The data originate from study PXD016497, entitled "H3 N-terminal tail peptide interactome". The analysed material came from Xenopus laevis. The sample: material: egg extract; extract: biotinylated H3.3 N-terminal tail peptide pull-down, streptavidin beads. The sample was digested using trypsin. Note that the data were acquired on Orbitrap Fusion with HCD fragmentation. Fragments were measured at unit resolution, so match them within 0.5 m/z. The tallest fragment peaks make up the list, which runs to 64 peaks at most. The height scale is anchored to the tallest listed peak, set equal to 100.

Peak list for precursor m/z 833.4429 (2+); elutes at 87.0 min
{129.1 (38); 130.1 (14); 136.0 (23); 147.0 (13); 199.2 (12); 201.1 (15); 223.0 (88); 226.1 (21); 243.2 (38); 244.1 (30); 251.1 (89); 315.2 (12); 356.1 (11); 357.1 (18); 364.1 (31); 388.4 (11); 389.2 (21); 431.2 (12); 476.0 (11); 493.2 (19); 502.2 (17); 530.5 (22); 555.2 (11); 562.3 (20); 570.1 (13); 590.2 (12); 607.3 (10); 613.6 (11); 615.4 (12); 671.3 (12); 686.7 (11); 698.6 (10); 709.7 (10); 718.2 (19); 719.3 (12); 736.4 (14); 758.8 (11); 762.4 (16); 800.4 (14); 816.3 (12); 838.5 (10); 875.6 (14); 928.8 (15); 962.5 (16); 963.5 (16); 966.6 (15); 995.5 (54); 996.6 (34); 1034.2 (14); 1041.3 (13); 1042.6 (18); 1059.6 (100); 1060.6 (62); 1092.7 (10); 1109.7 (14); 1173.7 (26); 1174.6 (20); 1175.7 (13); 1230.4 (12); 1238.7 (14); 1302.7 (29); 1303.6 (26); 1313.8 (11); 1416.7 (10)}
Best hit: SYLENPSLM(ox)LLELK
Assignment confidence: 99%
Also possible: none found
Formula: C75H124N16O24S; Theoretical neutral mass: 1664.8695 Da; Mass error: +1.0 ppm; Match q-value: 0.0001; Order taken from the database: S1-Y2, E12-L13
Ion assignments:
{129.1 (38) "y1-18"; 130.1 (14) "?"; 136.0 (23) "immonium Y"; 147.0 (13) "y1"; 199.2 (12) "?"; 201.1 (15) "?"; 223.0 (88) "a2"; 226.1 (21) "?"; 243.2 (38) "y2-17"; 244.1 (30) "?"; 251.1 (89) "b2"; 315.2 (12) "?"; 356.1 (11) "?"; 357.1 (18) "?"; 364.1 (31) "b3"; 388.4 (11) "?"; 389.2 (21) "y3"; 431.2 (12) "?"; 476.0 (11) "?"; 493.2 (19) "b4"; 502.2 (17) "y4"; 530.5 (22) "y9(2+)"; 555.2 (11) "?"; 562.3 (20) "?"; 570.1 (13) "?"; 590.2 (12) "b5-17"; 607.3 (10) "b5"; 613.6 (11) "?"; 615.4 (12) "y5"; 671.3 (12) "?"; 686.7 (11) "?"; 698.6 (10) "?"; 709.7 (10) "?"; 718.2 (19) "?"; 719.3 (12) "?"; 736.4 (14) "?"; 758.8 (11) "?"; 762.4 (16) "y6"; 800.4 (14) "?"; 816.3 (12) "?"; 838.5 (10) "?"; 875.6 (14) "y7"; 928.8 (15) "?"; 962.5 (16) "y8"; 963.5 (16) "?"; 966.6 (15) "?"; 995.5 (54) "?"; 996.6 (34) "?"; 1034.2 (14) "?"; 1041.3 (13) "?"; 1042.6 (18) "?"; 1059.6 (100) "y9"; 1060.6 (62) "y9 13C"; 1092.7 (10) "?"; 1109.7 (14) "?"; 1173.7 (26) "y10"; 1174.6 (20) "y10 13C"; 1175.7 (13) "?"; 1230.4 (12) "?"; 1238.7 (14) "?"; 1302.7 (29) "y11"; 1303.6 (26) "y11 13C"; 1313.8 (11) "?"; 1416.7 (10) "?"}